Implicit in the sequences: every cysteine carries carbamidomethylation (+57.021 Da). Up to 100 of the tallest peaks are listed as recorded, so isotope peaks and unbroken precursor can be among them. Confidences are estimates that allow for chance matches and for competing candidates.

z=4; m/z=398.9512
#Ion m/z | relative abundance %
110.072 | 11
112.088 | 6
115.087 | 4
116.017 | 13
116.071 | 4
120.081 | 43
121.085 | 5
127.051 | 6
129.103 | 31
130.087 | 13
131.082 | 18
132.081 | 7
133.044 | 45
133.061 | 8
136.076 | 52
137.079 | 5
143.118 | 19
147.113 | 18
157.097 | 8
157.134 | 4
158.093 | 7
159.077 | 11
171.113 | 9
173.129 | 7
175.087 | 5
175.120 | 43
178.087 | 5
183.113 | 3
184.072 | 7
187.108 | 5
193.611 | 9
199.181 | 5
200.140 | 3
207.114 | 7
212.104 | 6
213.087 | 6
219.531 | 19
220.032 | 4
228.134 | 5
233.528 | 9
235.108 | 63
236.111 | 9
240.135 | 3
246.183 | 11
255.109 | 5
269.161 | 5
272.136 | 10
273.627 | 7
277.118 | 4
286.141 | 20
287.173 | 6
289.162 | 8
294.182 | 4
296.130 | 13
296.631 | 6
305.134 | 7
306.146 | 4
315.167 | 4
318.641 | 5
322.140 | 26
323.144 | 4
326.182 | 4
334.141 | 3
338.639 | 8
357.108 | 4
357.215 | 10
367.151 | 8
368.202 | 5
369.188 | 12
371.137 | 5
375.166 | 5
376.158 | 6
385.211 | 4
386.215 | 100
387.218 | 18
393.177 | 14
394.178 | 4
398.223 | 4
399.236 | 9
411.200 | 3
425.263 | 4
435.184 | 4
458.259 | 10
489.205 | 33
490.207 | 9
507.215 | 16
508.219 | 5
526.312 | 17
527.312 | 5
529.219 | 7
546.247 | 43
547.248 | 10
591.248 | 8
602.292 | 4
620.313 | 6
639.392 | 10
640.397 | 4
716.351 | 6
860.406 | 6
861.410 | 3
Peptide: SAYALGGLGSGICPNR [secure, 99%]
Modified residues: only the fixed ones
Matched intensity: 43%
Backbone bonds with an ion: 9 of 15
Organism: Homo sapiens
Measured neutral mass: 1591.776 Da
Stretches of unproven order: S1-A2, L5-L8, G9-S10, G11-I12
Ion assignments: Imm-R-NH3 = 112.088; a2 = 131.082; Imm-C(cam) = 133.044; Imm-Y = 136.076; Imm-Y 13C = 137.079; y1-NH3 = 158.093; b2 = 159.077; y1 = 175.120; y3^2 = 193.611; LGG internal = 228.134; y2-NH3 = 272.136; y4^2 = 273.627; y2 = 289.162; AYA internal = 306.146; GLGS internal = 315.167; b3 = 322.140; b3 13C = 323.144; y3-H2O = 368.202; y3-NH3 = 369.188; b4-H2O = 375.166; y3 = 386.215; y3 13C = 387.218; b4 = 393.177; b4 13C = 394.178; y4-NH3 = 529.219; y4 = 546.247; y4 13C = 547.248; b7-H2O = 602.292; y6 = 716.351; y8 = 860.406; y8 13C = 861.410

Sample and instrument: The specimen is from Homo sapiens. Experimental condition: material: liver tissue; method: LC-MS/MS, Q Exactive HF. Peptides were generated by digestion with trypsin. Ion dissociation was performed by HCD.